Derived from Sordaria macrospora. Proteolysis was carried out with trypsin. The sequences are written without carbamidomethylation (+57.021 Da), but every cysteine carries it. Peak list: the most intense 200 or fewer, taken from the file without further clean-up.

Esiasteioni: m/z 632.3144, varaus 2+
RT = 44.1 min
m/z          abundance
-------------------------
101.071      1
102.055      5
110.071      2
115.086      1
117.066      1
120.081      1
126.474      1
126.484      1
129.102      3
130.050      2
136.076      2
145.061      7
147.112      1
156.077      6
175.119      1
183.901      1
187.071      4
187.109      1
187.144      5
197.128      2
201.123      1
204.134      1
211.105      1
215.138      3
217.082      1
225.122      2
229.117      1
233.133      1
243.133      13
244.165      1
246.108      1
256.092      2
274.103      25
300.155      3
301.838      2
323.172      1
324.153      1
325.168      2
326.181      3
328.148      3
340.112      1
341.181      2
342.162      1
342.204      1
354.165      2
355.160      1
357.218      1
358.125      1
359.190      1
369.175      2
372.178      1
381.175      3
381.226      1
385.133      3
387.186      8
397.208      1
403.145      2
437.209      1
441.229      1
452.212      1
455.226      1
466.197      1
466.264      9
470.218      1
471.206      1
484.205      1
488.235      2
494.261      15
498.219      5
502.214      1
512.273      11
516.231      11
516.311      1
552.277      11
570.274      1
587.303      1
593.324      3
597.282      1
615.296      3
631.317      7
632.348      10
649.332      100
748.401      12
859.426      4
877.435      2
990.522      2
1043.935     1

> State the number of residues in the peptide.
Its length is 12 residues.

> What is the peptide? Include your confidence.
1. SGELEVPPEGIH (0.99)

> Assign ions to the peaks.
156.077 y1, 326.181 y3, 455.226 y4, 552.277 y5, 649.332 y6, 325.168 y6++, 748.401 y7, 877.435 y8, 990.522 y9, 145.061 b2, 274.103 b3, 387.186 b4, 516.231 b5, 615.296 b6, 437.209 y4-H2O, 859.426 y8-H2O, 256.092 b3-H2O, 369.175 b4-H2O, 498.219 b5-H2O, 597.282 b6-H2O, 117.066 a2, 246.108 a3, 359.190 a4, 488.235 a5, 587.303 a6, 187.071 internal-GE, 197.128 internal-VP, 201.123 internal-EV-CO, 215.138 internal-EL-CO, 225.122 internal-EL-H2O, 229.117 internal-EV, 243.133 internal-EL, 300.155 internal-GEL, 324.153 internal-PPE, 342.204 internal-LEV, 354.165 internal-ELE-H2O, 372.178 internal-ELE, 381.175 internal-PPEG, 397.208 internal-PEGI, 494.261 internal-PPEGI, 102.055 immonium E, 110.071 immonium H

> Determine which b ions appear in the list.
b2, b3, b4, b5 and b6.

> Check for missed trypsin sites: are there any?
It has none.